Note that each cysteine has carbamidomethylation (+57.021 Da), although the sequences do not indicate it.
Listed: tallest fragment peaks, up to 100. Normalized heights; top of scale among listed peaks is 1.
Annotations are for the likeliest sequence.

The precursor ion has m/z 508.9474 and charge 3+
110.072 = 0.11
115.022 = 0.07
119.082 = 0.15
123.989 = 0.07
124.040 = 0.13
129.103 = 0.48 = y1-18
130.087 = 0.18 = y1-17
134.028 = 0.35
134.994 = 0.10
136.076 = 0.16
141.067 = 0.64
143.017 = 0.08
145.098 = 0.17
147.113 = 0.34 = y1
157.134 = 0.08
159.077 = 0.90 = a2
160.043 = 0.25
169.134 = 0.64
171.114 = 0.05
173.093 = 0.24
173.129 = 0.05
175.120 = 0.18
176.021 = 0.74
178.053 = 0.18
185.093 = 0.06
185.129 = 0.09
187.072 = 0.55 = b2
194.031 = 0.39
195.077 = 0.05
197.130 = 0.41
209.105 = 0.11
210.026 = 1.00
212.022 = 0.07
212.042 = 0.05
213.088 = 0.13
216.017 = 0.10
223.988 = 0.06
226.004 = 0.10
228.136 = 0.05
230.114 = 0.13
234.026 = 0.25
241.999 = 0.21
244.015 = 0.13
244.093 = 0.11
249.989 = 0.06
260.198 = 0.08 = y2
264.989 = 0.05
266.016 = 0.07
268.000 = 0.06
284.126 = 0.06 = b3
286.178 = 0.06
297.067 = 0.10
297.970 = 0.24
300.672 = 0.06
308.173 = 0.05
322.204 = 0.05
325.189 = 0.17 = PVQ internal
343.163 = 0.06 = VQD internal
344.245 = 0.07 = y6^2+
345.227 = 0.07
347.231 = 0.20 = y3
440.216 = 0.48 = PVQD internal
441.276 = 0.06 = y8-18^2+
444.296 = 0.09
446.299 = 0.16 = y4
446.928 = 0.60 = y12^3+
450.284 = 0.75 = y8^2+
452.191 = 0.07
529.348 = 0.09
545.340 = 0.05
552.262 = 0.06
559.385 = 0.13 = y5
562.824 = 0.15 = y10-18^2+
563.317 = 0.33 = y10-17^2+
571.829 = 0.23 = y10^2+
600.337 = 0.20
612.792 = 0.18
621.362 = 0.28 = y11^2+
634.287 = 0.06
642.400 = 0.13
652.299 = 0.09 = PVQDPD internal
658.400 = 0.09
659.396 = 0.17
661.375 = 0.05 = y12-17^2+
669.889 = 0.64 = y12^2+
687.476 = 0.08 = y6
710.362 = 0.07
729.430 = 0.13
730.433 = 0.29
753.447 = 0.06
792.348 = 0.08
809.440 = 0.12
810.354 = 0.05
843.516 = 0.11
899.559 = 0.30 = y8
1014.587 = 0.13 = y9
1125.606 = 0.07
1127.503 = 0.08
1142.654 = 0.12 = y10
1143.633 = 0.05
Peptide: GEPVQDPDKIVSLK
Confidence in the match: high
Elemental formula: C67H113N17O23
Monoisotopic mass: 1523.8195 Da
Share of listed intensity explained: 41%
Backbone bonds with an ion: 11 of 13
Stretches of unproven order: G1-E2, P7-D8

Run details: Digestion of the proteins employed trypsin. Source instrument: Q Exactive.